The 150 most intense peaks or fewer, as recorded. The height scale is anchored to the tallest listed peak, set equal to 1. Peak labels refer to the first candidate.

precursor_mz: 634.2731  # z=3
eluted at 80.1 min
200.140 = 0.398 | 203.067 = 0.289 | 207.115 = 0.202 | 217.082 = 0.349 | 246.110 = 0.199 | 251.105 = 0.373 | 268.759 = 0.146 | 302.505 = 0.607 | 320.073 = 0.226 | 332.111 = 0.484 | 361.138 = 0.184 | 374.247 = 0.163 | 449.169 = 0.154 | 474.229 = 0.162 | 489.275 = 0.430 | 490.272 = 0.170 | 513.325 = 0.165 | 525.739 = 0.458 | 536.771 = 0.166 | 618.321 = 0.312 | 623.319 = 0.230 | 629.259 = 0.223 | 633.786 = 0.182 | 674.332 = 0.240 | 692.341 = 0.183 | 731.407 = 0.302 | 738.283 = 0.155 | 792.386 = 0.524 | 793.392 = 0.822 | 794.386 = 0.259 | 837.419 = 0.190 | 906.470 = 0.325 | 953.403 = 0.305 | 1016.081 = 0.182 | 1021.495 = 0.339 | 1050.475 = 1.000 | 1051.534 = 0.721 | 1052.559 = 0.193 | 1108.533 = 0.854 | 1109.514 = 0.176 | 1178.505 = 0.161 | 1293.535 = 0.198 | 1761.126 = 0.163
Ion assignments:
- b2, 217.08
- b3, 332.11
- y4, 489.28
- y8++, 525.74
- y5, 618.32
- y6, 731.41
- y7, 953.40
- y8, 1050.48
- y10, 1293.54
Proposed peptide: TDDYLDQPC[Cysteinyl]LETVNR (90%)
Modifications: cysteinylation on C9
Precursor mass error: -0.2 ppm
Source protein: Rab GDP dissociation inhibitor alpha (GDI1, P31150)
Location: 194-208
Organism: Homo sapiens
Observed mass: 1899.797 Da
Order not fixed by the main ion series: T1-D2, Y4-L5, D6-Q7, T12-R15

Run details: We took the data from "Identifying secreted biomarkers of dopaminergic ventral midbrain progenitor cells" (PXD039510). The biological source of the sample is Homo sapiens. Sample conditions: method: label-free LC-MS/MS, Q Exactive HF-X. The digesting enzyme was trypsin. Fragmentation method: HCD.